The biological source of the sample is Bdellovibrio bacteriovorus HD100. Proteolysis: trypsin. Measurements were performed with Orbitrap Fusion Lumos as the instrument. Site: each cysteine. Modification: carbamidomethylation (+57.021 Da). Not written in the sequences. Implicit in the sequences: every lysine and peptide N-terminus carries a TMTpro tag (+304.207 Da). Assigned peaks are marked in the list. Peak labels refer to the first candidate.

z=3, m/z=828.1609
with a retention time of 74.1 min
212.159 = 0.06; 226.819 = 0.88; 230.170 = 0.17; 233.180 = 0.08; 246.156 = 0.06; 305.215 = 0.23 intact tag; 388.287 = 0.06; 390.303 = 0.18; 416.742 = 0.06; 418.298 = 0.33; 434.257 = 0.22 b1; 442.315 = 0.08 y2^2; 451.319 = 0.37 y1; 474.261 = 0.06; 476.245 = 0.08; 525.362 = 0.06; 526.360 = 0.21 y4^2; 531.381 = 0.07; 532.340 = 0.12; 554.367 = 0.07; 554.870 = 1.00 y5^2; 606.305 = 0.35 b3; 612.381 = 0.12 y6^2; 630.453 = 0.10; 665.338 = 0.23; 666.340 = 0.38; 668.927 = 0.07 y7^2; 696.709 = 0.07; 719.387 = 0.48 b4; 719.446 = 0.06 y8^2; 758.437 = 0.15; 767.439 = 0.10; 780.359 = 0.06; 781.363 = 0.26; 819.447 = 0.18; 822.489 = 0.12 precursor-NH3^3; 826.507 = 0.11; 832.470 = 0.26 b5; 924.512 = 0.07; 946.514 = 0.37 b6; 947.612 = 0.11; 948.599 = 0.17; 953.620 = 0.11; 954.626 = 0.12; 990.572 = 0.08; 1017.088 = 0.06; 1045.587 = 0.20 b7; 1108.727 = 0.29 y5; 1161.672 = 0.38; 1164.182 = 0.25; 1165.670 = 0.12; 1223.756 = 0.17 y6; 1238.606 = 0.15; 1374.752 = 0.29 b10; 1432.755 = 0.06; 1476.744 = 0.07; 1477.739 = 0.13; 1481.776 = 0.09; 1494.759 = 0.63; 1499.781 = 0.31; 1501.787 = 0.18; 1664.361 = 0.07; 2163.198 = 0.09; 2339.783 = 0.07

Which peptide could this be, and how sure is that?
#1 EGDLLNVTLDGPAKK - very high